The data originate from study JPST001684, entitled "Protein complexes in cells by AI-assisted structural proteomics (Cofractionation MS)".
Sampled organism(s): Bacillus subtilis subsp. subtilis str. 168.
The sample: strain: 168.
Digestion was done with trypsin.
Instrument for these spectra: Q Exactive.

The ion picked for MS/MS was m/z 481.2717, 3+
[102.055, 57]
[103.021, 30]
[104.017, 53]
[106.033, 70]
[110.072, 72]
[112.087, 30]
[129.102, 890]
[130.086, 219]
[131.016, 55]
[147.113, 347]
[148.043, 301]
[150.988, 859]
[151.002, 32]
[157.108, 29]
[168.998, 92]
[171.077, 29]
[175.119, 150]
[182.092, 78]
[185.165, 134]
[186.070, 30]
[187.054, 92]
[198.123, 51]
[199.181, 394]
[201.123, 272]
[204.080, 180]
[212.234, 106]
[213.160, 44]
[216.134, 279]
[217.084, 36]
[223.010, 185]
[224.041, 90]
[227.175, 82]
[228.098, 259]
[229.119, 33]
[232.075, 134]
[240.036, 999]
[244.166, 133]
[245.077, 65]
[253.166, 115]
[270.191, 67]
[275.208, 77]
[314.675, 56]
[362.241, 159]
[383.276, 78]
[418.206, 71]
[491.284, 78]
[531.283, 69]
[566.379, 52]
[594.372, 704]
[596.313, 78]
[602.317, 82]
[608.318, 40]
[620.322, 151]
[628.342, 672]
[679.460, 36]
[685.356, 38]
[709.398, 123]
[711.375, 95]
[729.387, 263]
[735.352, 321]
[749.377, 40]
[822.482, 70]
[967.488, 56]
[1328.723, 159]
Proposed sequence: IIRPNIDEESKK
Confidence: 99%
Close rivals: none
Elemental formula: C62H108N18O21 | Precursor mass error: -0.3 ppm | Backbone bonds with an ion: 10 of 11 | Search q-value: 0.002 | Protein match: Small ribosomal subunit protein bS6 (rpsF, P21468) | Position in protein: 9-20 | Organism: Bacillus subtilis | Measured neutral mass: 1440.793 Da | Residues the ladder does not order: P4-N5
Assignments:
- immonium E, 102.055
- immonium R-NH3, 112.087
- y1-H2O, 129.102
- y1-NH3, 130.086
- y1, 147.113
- a2, 199.181
- b2, 227.175
- y2, 275.208
- y3, 362.241
- b3, 383.276
- y4, 491.284
- a5, 566.379
- b5, 594.372
- y5-H2O, 602.317
- y10(2+), 608.318
- y5, 620.322
- y6, 735.352
- b7, 822.482
- y11, 1328.723